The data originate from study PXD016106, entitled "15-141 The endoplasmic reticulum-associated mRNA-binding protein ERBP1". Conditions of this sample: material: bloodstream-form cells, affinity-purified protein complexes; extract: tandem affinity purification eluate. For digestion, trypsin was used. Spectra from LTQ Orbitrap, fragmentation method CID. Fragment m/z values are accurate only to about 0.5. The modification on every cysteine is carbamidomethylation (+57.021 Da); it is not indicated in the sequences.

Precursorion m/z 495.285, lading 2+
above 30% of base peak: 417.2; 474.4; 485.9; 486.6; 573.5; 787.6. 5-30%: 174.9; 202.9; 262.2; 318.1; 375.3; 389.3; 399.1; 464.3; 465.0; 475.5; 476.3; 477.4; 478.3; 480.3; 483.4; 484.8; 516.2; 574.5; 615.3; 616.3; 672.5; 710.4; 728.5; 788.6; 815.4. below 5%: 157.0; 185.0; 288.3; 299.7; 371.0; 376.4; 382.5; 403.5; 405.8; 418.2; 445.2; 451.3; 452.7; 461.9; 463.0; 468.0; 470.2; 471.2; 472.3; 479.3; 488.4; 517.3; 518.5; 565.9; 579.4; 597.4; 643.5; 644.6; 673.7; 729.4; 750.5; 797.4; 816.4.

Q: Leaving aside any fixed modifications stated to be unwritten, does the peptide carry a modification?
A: No modification to report.

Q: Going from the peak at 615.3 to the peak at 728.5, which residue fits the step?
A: The gap is 113.2, which matches leucine or isoleucine (L/I), residue mass 113.1.

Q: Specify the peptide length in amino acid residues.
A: Residues: 9.

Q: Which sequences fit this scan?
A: TTDVVVISR
Reliability: 99%

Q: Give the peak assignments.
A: 262.2 = y2, 318.1 = b3, 375.3 = y3, 376.4 = y3 isotope, 417.2 = b4, 418.2 = b4 isotope, 474.4 = y4, 475.5 = y4 isotope, 486.6 = precursor-H2O++, 516.2 = b5, 517.3 = b5 isotope, 573.5 = y5, 574.5 = y5 isotope, 597.4 = b6-H2O, 615.3 = b6, 616.3 = b6 isotope, 672.5 = y6, 673.7 = y6 isotope, 710.4 = b7-H2O, 728.5 = b7, 729.4 = b7 isotope, 787.6 = y7, 788.6 = y7 isotope, 797.4 = b8-H2O, 815.4 = b8, 816.4 = b8 isotope

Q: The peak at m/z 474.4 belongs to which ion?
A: The ion y4 gives the peak at m/z 474.4; it corresponds to the last 4 residues (VISR), charge 1+.

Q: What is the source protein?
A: Uncharacterized protein (Tb10.61.3130, Q388M0), residues 133 to 141.

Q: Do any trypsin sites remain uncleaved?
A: Missed sites: 0.

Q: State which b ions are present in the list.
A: b3, b4, b5, b6, b7 and b8.